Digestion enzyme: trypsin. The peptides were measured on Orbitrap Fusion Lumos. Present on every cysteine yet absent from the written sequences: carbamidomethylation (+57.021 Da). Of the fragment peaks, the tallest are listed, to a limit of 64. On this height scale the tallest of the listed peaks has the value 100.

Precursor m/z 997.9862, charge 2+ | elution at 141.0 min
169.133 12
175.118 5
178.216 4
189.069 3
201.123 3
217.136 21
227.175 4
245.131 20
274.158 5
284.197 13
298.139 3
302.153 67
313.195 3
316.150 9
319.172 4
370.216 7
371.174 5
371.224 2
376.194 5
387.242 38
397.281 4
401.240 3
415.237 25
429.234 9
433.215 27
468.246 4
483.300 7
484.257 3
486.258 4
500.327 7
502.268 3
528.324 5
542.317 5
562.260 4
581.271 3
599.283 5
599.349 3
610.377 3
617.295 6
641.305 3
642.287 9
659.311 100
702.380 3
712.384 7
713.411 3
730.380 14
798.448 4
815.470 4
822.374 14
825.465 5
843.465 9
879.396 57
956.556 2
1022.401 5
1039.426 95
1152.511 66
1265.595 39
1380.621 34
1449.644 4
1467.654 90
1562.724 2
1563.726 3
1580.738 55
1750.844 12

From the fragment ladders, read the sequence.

Precursor: m/z 997.9862; charge: 2+; neutral mass: 1993.958 Da.

The y series goes from the C-terminus, and its starting value is water plus a proton (19.018):
y1 175.118: +156.100 = R
y3 319.172: +144.054 = possibly G + S (order not shown)
y4 376.194: +57.022 = G
y5 433.215: +57.021 = G
y6 562.260: +129.045 = E
y7 659.311: +97.051 = P
y8 822.374: +163.063 = Y
y9 879.396: +57.022 = G
y10 1039.426: +160.030 = C(+57.02)
y11 1152.511: +113.085 = L/I
y12 1265.595: +113.084 = L/I
y13 1380.621: +115.026 = D
y14 1467.654: +87.033 = S
y15 1580.738: +113.084 = L/I
y17 1750.844: +170.106 = possibly A + V, or G + L/I (order not shown)
MH+ - last y ion: 244.12 = possibly F + P, or L/I + M (order not shown)

b ladder, read from the N-terminal end, beginning with a proton (1.007):
b2 245.131: +244.124 = possibly F + P, or L/I + M (order not shown)
b3 302.153: +57.022 = G
b4 415.237: +113.084 = L/I
b5 528.324: +113.087 = L/I
b7 730.380: +202.056 = possibly D + S (order not shown)
b8 843.465: +113.085 = L/I
b9 956.556: +113.091 = L/I

From these steps alone: {244.124}GLLSDLLCGYPEGG{144.054}R. Each L may be isoleucine.

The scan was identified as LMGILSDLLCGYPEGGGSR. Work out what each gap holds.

Gap 244.124 -> LM (244.125)
Gap 144.054 -> GS (144.053)
The whole peptide comes to 1993.960 Da, against 1993.958 measured.

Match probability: 0.99
Peak assignments: 175.118 is y1, 319.172 is y3, 376.194 is y4, 433.215 is y5, 562.260 is y6, 659.311 is y7, 822.374 is y8, 879.396 is y9, 1039.426 is y10, 1152.511 is y11, 1265.595 is y12, 1380.621 is y13, 1467.654 is y14, 1580.738 is y15, 1750.844 is y17, 245.131 is b2, 302.153 is b3, 415.237 is b4, 528.324 is b5, 730.380 is b7, 843.465 is b8, 956.556 is b9, 641.305 is y7-H2O, 642.287 is y7-NH3, 1022.401 is y10-NH3, 1449.644 is y14-H2O, 1562.724 is y15-H2O, 217.136 is a2, 274.158 is a3, 387.242 is a4, 500.327 is a5, 815.470 is a8, 189.069 is internal-MG, 201.123 is internal-LS, 227.175 is internal-IL, 284.197 is internal-GIL, 298.139 is internal-LSD-H2O, 316.150 is internal-LSD, 429.234 is internal-ILSD, 1563.726 is y15-H2O M+1